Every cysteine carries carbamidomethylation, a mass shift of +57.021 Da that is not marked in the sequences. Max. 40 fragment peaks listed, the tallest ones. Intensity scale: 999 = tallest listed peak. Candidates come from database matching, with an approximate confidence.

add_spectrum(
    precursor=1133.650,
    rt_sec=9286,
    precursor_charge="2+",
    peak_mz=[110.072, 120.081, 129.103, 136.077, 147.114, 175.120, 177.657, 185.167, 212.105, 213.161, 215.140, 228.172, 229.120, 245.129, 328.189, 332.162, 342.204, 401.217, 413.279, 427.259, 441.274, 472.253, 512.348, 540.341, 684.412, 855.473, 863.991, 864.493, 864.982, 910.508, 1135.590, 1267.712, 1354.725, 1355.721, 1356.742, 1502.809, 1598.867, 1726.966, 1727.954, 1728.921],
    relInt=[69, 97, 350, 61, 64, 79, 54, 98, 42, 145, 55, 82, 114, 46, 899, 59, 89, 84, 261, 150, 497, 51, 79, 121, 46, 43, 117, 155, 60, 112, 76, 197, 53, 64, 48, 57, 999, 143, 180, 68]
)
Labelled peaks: 175.120 is y1 +R | 401.217 is y3 +PE | 472.253 is y4 +A | 684.412 is y6 +VI | 910.508 is y8 +PE | 1267.712 is y11 +PFL | 1598.867 is y14 +PFS | 1726.966 is y15 +K | 863.991 is y15++ | 213.161 is b2 +VL | 328.189 is b3 +D | 441.274 is b4 +L | 540.341 is b5 +V | 855.473 is y15-NH3++ | 185.167 is a2 | 413.279 is a4 | 512.348 is a5 | 228.172 is internal VK | 229.120 is internal LD | 245.129 is internal PF | 332.162 is internal PFS | 342.204 is internal LDL | 120.081 is immonium F | 864.493 is y15++ M+1
First choice: VLDLVKPFSPFLPEVIAPER [99%]
PTMs: none | Explained intensity: 76% | Cleavages seen: 11 of 19 | From protein: Protein transport protein SEC61 subunit alpha (SEC61, Q9P8E3) | Protein positions: 6-25 | Residues whose order the peaks leave open: V1-L2, P7-S9, P10-L12, P13-E14, V15-I16, P18-E19

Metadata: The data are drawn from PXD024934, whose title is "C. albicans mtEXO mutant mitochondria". This one is from Candida albicans. Sample details: material: isolated mitochondria; extract: FASP trypsin digest. Proteolysis was carried out with trypsin. Mass spectrometer: LTQ Orbitrap Elite. Fragmentation method: HCD.